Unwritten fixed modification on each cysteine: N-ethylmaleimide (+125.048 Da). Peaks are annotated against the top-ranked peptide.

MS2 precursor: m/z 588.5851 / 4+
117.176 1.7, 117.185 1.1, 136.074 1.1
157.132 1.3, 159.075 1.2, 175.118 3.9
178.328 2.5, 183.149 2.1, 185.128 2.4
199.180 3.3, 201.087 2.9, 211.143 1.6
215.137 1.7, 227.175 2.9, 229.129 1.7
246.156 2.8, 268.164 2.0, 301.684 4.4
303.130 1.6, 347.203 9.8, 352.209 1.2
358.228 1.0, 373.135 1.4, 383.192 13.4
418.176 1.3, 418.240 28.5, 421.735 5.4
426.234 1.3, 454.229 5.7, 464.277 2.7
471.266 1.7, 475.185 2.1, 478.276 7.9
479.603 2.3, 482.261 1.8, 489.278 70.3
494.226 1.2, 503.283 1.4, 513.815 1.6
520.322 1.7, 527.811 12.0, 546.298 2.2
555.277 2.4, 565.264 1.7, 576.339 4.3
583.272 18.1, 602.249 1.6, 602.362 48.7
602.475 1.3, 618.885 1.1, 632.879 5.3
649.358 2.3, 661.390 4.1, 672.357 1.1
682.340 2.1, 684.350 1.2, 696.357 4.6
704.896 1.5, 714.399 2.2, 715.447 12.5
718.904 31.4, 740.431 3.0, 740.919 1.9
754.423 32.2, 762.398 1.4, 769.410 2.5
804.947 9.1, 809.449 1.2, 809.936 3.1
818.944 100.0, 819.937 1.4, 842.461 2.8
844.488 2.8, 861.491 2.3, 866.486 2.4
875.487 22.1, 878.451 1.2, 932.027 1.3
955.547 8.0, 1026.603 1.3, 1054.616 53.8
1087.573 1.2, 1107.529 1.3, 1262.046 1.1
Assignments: 175.118 y1 | 246.156 y2 | 347.203 y3 | 418.240 y4 | 489.278 y5 | 602.362 y6 | 301.684 y6++ | 715.447 y7 | 358.228 y7++ | 844.488 y8 | 1087.573 y11 | 649.358 y13++ | 520.322 b5 | 714.399 b7 | 842.461 b8 | 421.735 b8++ | 955.547 b9 | 478.276 b9++ | 1054.616 b10 | 527.811 b10++ | 352.209 b10+++ | 576.339 b11++ | 632.879 b12++ | 661.390 b13++ | 718.904 b14++ | 479.603 b14+++ | 754.423 b15++ | 503.283 b15+++ | 818.944 b16++ | 546.298 b16+++ | 875.487 b17++ | 932.027 b18++ | 229.129 y2-NH3 | 471.266 y5-H2O | 809.936 b16-H2O++ | 866.486 b17-H2O++ | 157.132 LA-CO internal | 183.149 PL-CO internal | 185.128 LA internal | 199.180 IL-CO internal | 201.087 AE internal | 211.143 PL internal | 227.175 IL internal | 268.164 PLG internal | 373.135 GDAE internal | 383.192 PLGD internal | 454.229 PLGDA internal | 583.272 PLGDAE internal
Match: IGVIHGHQIVPLGDAEILAATAR
Probability: 0.99
PTMs: none; Chemical formula: C105H175N31O30; Precursor mass error: -0.3 ppm; Matched intensity: 89%; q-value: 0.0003; Taxon: Rhodotorula toruloides; Observed mass: 2350.311 Da

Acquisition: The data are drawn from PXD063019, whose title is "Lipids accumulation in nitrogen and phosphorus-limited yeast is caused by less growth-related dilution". Species listed for the study: Yarrowia lipolytica and Rhodotorula toruloides. Conditions of this sample: strain: IFO0880; material: cells; method: label-free data-dependent acquisition, Orbitrap Fusion Lumos. enzyme=trypsin. The method of fragmentation was HCD.